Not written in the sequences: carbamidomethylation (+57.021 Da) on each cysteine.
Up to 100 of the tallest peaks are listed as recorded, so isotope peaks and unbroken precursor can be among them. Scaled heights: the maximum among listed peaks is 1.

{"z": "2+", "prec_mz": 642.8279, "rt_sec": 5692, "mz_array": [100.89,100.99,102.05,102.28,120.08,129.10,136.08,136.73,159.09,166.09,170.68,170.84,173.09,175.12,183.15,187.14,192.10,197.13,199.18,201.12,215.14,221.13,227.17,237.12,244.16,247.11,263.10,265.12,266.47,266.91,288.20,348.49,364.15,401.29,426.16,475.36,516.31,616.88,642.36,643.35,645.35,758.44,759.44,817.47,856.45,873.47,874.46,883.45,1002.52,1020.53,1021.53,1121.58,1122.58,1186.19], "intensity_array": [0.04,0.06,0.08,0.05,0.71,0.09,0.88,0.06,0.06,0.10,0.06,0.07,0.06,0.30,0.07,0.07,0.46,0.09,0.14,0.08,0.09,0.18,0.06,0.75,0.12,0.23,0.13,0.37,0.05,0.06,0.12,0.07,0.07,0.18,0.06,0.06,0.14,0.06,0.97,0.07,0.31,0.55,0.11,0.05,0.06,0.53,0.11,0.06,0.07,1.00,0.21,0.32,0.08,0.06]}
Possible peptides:
* YTFDLEDLLR (0.99)
Modifications: none | Elemental formula: C59H89N13O19 | Calculated mass: 1283.6398 Da | Intensity explained: 67% | Bond coverage: 9 of 9 | Neutral mass: 1283.641 Da
Ions assigned: 175.12 y1, 288.20 y2, 401.29 y3, 516.31 y4, 645.35 y5, 758.44 y6, 873.47 y7, 1020.53 y8, 1121.58 y9, 265.12 b2, 1002.52 y8-H2O, 247.11 b2-H2O, 237.12 a2, 199.18 int LL-CO, 227.17 int LL, 263.10 int FD, 364.15 int TFD, 102.05 imm. E, 120.08 imm. F, 136.08 imm. Y, 759.44 y6 iso1, 1021.53 y8 iso1, 1122.58 y9 iso1

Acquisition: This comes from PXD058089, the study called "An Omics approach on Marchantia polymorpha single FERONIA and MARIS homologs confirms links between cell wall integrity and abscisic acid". Organism: Marchantia polymorpha. Recorded for this sample: run type: fraction series; material: thallus with rhizoids; pooled conditions: Tak-1, Tak-2, Mpfer-1, Mpmri-1; extract: strong cation exchange fractionation; fraction: SCX fraction 8. Proteolysis: trypsin. Instrument: Q Exactive Plus (fragmentation by HCD).